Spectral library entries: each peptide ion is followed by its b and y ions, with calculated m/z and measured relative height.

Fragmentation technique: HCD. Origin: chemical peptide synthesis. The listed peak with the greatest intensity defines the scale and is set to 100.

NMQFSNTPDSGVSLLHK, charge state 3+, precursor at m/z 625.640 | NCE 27
147.113 | 4 = y1
246.091 | 38 = b2
284.172 | 20 = y2
299.190 | 2 = y5++
374.149 | 46 = b3
377.235 | 2 = y7++
397.256 | 10 = y3
420.751 | 12 = y8++
510.340 | 4 = y4
521.218 | 14 = b4
526.790 | 78 = y10++
577.314 | 22 = y11++
597.372 | 34 = y5
634.336 | 10 = y12++
677.852 | 46 = y13++
696.440 | 6 = y6
751.386 | 90 = y14++
815.415 | 54 = y15++
823.340 | 10 = b7
840.494 | 28 = y8
880.935 | 12 = y16++
955.521 | 18 = y9
1052.573 | 100 = y10
1153.621 | 8 = y11
1354.696 | 6 = y13

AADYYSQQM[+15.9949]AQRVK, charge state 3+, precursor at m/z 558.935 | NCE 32
143.081 | 45 = b2
147.113 | 8 = y1
246.181 | 5 = y2
258.108 | 32 = b3
402.282 | 9 = y3
421.172 | 3 = b4
438.740 | 3 = y7++
502.769 | 7 = y8++
530.341 | 7 = y4
546.285 | 53 = y9++
601.378 | 13 = y5
627.817 | 74 = y10++
709.348 | 49 = y11++
748.413 | 10 = y6
766.862 | 100 = y12++
802.380 | 23 = y13++
876.472 | 15 = y7
1004.531 | 5 = y8
1091.563 | 14 = y9
1254.626 | 1 = y10

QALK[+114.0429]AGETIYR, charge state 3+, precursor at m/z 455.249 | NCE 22
175.119 | 8 = y1
200.103 | 5 = b2
226.137 | 4 = y3++
276.661 | 20 = y4++
278.166 | 2 = b4++
313.187 | 6 = b3
313.685 | 3 = b5++
338.182 | 56 = y2
341.182 | 2 = y5++
369.693 | 3 = y6++
405.211 | 10 = y7++
406.717 | 3 = b7++
451.266 | 52 = y3
457.241 | 3 = b8++
526.280 | 19 = y8++
552.314 | 100 = y4
582.822 | 28 = y9++
618.341 | 8 = y10++
626.362 | 3 = b5
681.357 | 24 = y5
683.383 | 2 = b6
738.378 | 42 = y6
809.415 | 21 = y7
812.426 | 2 = b7
913.474 | 2 = b8

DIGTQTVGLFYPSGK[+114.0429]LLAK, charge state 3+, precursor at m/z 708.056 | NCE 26
147.113 | 4 = y1
218.150 | 5 = y2
229.118 | 31 = b2
286.140 | 11 = b3
331.234 | 2 = y3
387.187 | 8 = b4
444.318 | 2 = y4
464.285 | 61 = y8++
515.246 | 3 = b5
545.816 | 19 = y9++
616.294 | 3 = b6
619.351 | 3 = y10++
704.403 | 16 = y12++
715.362 | 4 = b7
743.477 | 5 = y6
753.938 | 12 = y13++
772.384 | 4 = b8
804.461 | 24 = y14++
830.509 | 11 = y7
868.491 | 20 = y15++
885.468 | 7 = b9
919.015 | 7 = y16++
927.562 | 100 = y8
947.525 | 69 = y17++
1032.536 | 11 = b10
1090.625 | 23 = y9
1195.599 | 2 = b11
1237.694 | 17 = y10
1350.778 | 2 = y11
1407.799 | 16 = y12
1506.868 | 3 = y13

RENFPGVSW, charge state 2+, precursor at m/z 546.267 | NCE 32
205.097 | 83 = y1
286.151 | 1 = b2
292.129 | 100 = y2
322.661 | 2 = b5++
351.172 | 3 = b6++
400.194 | 5 = b3
444.222 | 5 = b8++
545.272 | 13 = y5
547.262 | 33 = b4
644.315 | 2 = b5
701.337 | 67 = b6
800.405 | 93 = b7
887.437 | 59 = b8

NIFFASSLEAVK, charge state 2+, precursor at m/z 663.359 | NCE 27
147.113 | 4 = y1
228.134 | 46 = b2
246.181 | 1 = y2
317.218 | 3 = y3
375.203 | 28 = b3
446.261 | 3 = y4
476.261 | 1 = y9++
522.271 | 4 = b4
549.795 | 5 = y10++
559.345 | 2 = y5
593.308 | 2 = b5
646.377 | 6 = y6
733.409 | 19 = y7
804.446 | 36 = y8
951.515 | 49 = y9
1098.583 | 100 = y10

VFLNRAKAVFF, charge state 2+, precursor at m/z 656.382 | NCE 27
166.086 | 33 = y1
247.144 | 58 = b2
313.155 | 100 = y2
450.774 | 42 = b8++
500.309 | 67 = b9++
533.314 | 8 = y9++
573.843 | 67 = b10++
606.848 | 17 = y10++
701.409 | 17 = b6
829.504 | 33 = b7
900.541 | 92 = b8
952.536 | 8 = y8
999.610 | 92 = b9
1065.620 | 25 = y9

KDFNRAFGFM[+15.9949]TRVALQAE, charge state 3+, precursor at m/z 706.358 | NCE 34
148.060 | 100 = y1
219.098 | 60 = y2
244.129 | 7 = b2
347.156 | 3 = y3
366.693 | 1 = b6++
391.198 | 2 = b3
440.227 | 3 = b7++
468.738 | 3 = b8++
542.272 | 4 = b9++
591.303 | 12 = y10++
630.346 | 2 = y6
661.342 | 4 = b5
744.364 | 5 = b12++
786.447 | 2 = y7
793.898 | 4 = b13++
806.917 | 4 = y14++
829.417 | 24 = b14++
863.938 | 8 = y15++
879.447 | 3 = b7
885.959 | 41 = b15++
937.473 | 7 = y16++
949.988 | 29 = b16++
985.507 | 5 = b17++
994.986 | 7 = y17++

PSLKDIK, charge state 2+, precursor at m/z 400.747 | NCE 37
147.113 | 100 = y1
185.092 | 35 = b2
260.197 | 71 = y2
298.176 | 7 = b3
375.224 | 29 = y3
503.319 | 18 = y4
541.298 | 13 = b5
616.403 | 9 = y5
703.435 | 29 = y6

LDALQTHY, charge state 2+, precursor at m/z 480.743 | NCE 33
182.081 | 10 = y1
229.118 | 100 = b2
300.155 | 39 = b3
319.140 | 97 = y2
331.169 | 3 = y5++
420.188 | 54 = y3
548.246 | 30 = y4
661.330 | 33 = y5
732.367 | 64 = y6
847.394 | 72 = y7

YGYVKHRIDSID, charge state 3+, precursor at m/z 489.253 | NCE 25
134.045 | 57 = y1
221.092 | 5 = b2
247.129 | 1 = y2
384.155 | 5 = b3
492.267 | 3 = y8++
541.801 | 4 = y9++
566.799 | 12 = b9++
610.315 | 99 = b10++
611.319 | 12 = b5
623.333 | 14 = y10++
651.844 | 47 = y11++
666.857 | 100 = b11++
718.373 | 1 = y6
855.432 | 5 = y7

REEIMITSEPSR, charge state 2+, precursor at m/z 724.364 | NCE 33
175.119 | 50 = y1
286.151 | 9 = b2
359.204 | 100 = y3
415.194 | 21 = b3
488.246 | 4 = y4
528.278 | 5 = b4
575.278 | 6 = y5
659.318 | 12 = b5
676.326 | 9 = y6
772.402 | 13 = b6
789.410 | 9 = y7
873.450 | 5 = b7
920.451 | 15 = y8
960.482 | 8 = b8
1033.535 | 19 = y9
1089.525 | 74 = b9
1162.577 | 11 = y10
1186.577 | 2 = b10
1273.609 | 14 = b11
1291.620 | 22 = y11